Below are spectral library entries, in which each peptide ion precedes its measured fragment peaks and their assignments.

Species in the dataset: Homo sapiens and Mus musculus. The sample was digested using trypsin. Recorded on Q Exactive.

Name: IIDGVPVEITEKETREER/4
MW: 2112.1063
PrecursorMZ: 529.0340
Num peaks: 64
147.1126 6
149.0635 7
160.0423 5
169.0971 2
169.1332 17 int. VP-CO
173.0557 3 int. DG
175.1187 10 y1
176.0197 5
178.0531 9
183.1492 3
197.1281 10 int. VP
199.1801 38 a2
199.1980 3
210.0249 37
212.0398 3
212.1026 4
227.1752 9 b2
229.1178 3 int. ID
244.1286 5
260.1487 3
272.1235 6 int. DGV
286.1376 7 int. IDG
300.0349 2
304.1613 8 y2
326.1702 7 int. PVE
339.2029 2
345.6797 4 y5(2+)
357.2130 6
385.2068 3 int. IDGV
415.2527 8
432.2800 6
441.2690 3
474.2481 3 y7(2+)
498.2939 2 b5
511.0603 2
511.2536 4
523.2728 3
525.2750 2
539.2802 48 y13(3+)
572.2944 2
589.2913 10 y9(2+)
596.0886 4
599.8574 7
615.8552 4
616.3537 5
628.3627 5
645.8353 12 y10(2+)
660.3441 3
662.3552 4
663.3713 2
677.3571 3
677.8564 6
701.3517 3 y11-H2O(2+)
710.3563 45 y11(2+)
726.4672 3
759.8920 16 y12(2+)
799.4100 3 y13-H2O(2+)
799.9084 5 y13-NH3(2+)
808.4167 100 y13(2+)
839.5547 4
882.5962 2
886.4574 6 y15(2+)
910.5861 4
943.9800 4 y16(2+)
Chance of being right: 99%

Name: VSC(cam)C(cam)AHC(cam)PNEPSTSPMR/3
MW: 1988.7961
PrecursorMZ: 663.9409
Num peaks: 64
147.1122 8
159.1122 21 a2
160.0419 6
169.0964 5 b2-H2O
175.1189 20 y1
176.0200 5
178.0526 19
185.0918 5 int. PS
186.1229 7
187.1072 13 b2
210.0069 7
210.0236 31
212.0201 5
214.1182 8
248.0695 5 int. SC(cam)
289.9526 11
298.0971 5 int. HC(cam)
307.9638 9
329.1260 6 b3-H2O
341.1399 4
369.1328 5 int. C(cam)AH
388.1898 31 y7(2+)
403.2110 12 y3
454.0467 14
490.2430 8 y4
529.1616 7 int. C(cam)C(cam)AH
541.2340 9
549.2512 5 y10-H2O(2+)
549.7554 14
557.2806 6
558.3000 16
558.6827 5
591.2899 15 y5
598.2760 5
607.3168 7
608.2171 6 b10(2+)
612.2958 6
614.3044 12
616.1971 5
646.3015 9
646.8169 5
654.8245 7
655.2921 31
657.9834 5
658.6488 11
678.3215 28 y6
689.2020 6
706.8050 7 y12(2+)
715.4009 6
715.8975 10
721.3513 6
722.0051 7
775.3744 100 y7
776.2388 8
875.2924 10 b7
902.3591 7 y15(2+)
903.3868 6
905.4187 7
945.8644 12 y16(2+)
950.4936 9
1113.5605 10
1115.5164 17 y10
1187.4602 4
1215.4296 10 b10
Chance of being right: 99%

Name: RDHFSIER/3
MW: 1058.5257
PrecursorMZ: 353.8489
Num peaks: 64
74.0607 3
84.0446 10 imm E-H2O
84.0811 27
86.0967 56 imm L/I
87.0557 11
88.0395 10 imm D
102.0548 6 imm E
110.0712 16 imm H
112.0871 4 imm R-NH3
120.0806 100 imm F
129.1019 29
130.0648 7
130.0859 11
136.0754 7
147.1126 20
149.0233 3
157.1331 12
161.0264 4
173.1280 8
175.0865 5
175.1186 23 y1
187.1071 9
187.1432 5
191.1028 25
205.0999 11 b3(2+)
209.9811 3
210.0242 4
217.0971 7
227.9918 3
234.1230 37
248.1606 3
258.1436 5
262.1183 7
269.1250 3
271.1434 18
272.1347 16 b2
276.1558 3
278.6345 3 b4(2+)
299.1396 4
302.1583 4
304.1615 6 y2
313.1526 12
315.1673 3
316.1621 3
322.1501 4 b5(2+)
333.1758 52
337.1620 52
341.1483 3
345.1811 3
347.8430 5 parent-H2O(3+)
379.6818 4
381.1966 5 a3
387.1982 4
391.1812 5 b3-H2O
409.1927 33 b3
417.2452 10 y3
435.2343 4
446.2597 39
504.2761 36 y4
512.2922 3
523.2855 11
593.3281 12
603.3129 6
651.3467 9 y5
Chance of being right: 99%

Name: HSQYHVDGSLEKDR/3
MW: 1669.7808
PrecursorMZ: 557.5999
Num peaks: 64
120.0802 9
129.1020 100
130.0860 13
133.0430 6
133.0602 20
136.0754 15 imm Y
147.1121 10
175.1190 35 y1
176.0196 13
178.0529 37
179.0481 17
187.1080 11
187.1436 21
201.0338 11
210.0245 45
212.0207 10
212.0407 8
215.1392 7
223.1073 10
225.0977 9 b2
276.0641 7
276.1696 9
287.0488 19
305.0594 34
313.1448 36
318.1371 9 b5-H2O(2+)
327.1417 54 b5(2+)
376.6759 7 b6(2+)
377.7207 16
402.7135 11 y7(2+)
407.7050 9
418.2402 8 y3
419.2191 6
419.7171 13
429.2260 13
434.1898 20 b7(2+)
456.2310 47
483.7693 7
488.2143 7
497.2113 9 b9-H2O(2+)
509.7636 6 y9(2+)
516.2186 21 b4
540.7547 6
547.2836 13 y4
549.2957 6
550.2184 7
551.5966 29 parent-H2O(3+)
551.9268 32 parent-NH3(3+)
578.2905 7 y10(2+)
605.6193 7
653.2757 21 b5
659.8234 9 y11(2+)
660.3586 6 y5
711.3392 12
767.3625 19 y13(2+)
804.4190 31 y7
814.4119 8
836.4291 9
837.4328 39
838.4395 50
901.4301 7 y8-H2O
911.4522 10
919.4462 55 y8
1018.5167 12 y9
Chance of being right: 99%